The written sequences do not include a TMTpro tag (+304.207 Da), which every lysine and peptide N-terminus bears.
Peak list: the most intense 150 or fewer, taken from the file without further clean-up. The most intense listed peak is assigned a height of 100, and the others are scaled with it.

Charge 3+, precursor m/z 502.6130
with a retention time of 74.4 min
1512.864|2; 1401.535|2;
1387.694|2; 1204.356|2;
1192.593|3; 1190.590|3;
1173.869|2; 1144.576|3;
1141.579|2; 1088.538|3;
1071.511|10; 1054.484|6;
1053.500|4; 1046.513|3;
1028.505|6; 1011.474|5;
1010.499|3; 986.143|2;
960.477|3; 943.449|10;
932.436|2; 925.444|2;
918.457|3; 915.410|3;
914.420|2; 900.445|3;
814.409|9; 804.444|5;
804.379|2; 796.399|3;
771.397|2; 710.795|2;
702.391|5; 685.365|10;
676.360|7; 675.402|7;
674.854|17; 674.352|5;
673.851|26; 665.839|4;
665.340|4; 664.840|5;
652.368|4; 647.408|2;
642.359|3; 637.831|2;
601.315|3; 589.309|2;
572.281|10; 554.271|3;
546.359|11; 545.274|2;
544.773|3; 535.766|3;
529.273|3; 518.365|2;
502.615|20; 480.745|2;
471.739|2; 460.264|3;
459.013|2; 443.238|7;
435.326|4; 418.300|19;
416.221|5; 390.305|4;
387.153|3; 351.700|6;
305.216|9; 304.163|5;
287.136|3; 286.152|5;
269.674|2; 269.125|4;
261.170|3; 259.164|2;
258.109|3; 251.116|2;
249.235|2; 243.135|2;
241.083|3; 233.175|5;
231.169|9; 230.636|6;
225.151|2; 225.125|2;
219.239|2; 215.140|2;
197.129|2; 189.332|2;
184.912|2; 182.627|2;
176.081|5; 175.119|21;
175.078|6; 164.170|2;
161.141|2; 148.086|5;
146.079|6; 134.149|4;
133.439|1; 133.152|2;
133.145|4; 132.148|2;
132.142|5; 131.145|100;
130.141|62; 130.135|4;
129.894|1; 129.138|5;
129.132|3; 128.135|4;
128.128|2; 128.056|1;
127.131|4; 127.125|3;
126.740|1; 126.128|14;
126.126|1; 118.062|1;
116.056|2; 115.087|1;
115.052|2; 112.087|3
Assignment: LQEELERER, confident, 99%
Modified residues: only the fixed ones
Error: +0.1 ppm
Protein match: Protein bassoon (Bsn, O88737)
Taxon: Mus musculus
Order not fixed by the main ion series: none
Ions assigned:
175.12	y_1
304.16	y_2
460.26	y_3
230.64	y_3(2+)
589.31	y_4
702.39	y_5
351.70	y_5(2+)
416.22	y_6(2+)
960.48	y_7
480.75	y_7(2+)
1088.54	y_8
544.77	y_8(2+)
418.30	b_1
546.36	b_2
675.40	b_3
804.44	b_4
286.15	y_2-18
287.14	y_2-17
443.24	y_3-17
572.28	y_4-17
685.37	y_5-17
814.41	y_6-17
943.45	y_7-17
471.74	y_7-18(2+)
1071.51	y_8-17
535.77	y_8-18(2+)
390.31	a_1
518.37	a_2
647.41	a_3
502.62	precursor(3+)
215.14	internal EL-28
225.13	internal EL-18
243.14	internal EL
258.11	internal QE
387.15	internal QEE
112.09	immonium R-17
305.22	tag ion
126.13	tag reporter
126.13	tag reporter
127.13	tag reporter
127.13	tag reporter
128.13	tag reporter
128.14	tag reporter
129.13	tag reporter
129.14	tag reporter
130.14	tag reporter
130.14	tag reporter
131.15	tag reporter
132.14	tag reporter
132.15	tag reporter
133.15	tag reporter
133.15	tag reporter
134.15	tag reporter
545.27	y_8(2+) M+1

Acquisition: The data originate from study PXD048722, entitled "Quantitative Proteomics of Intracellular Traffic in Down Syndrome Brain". Source organism: Mus musculus. Cortex synaptic (Triton-insoluble) fraction; urea/thiourea extraction, barocycler trypsin digestion, TMTpro 16plex labelling, high-pH reversed-phase fractionation with concatenation; nanoLC C18 on Orbitrap Eclipse with FAIMS (CV -45/-60/-75), HCD MS2. Recorded for this sample: strain: Ts65Dn x B6C3F1 offspring; material: cerebral cortex synaptic fraction; extract: Triton-insoluble synaptic fraction. Digested with trypsin.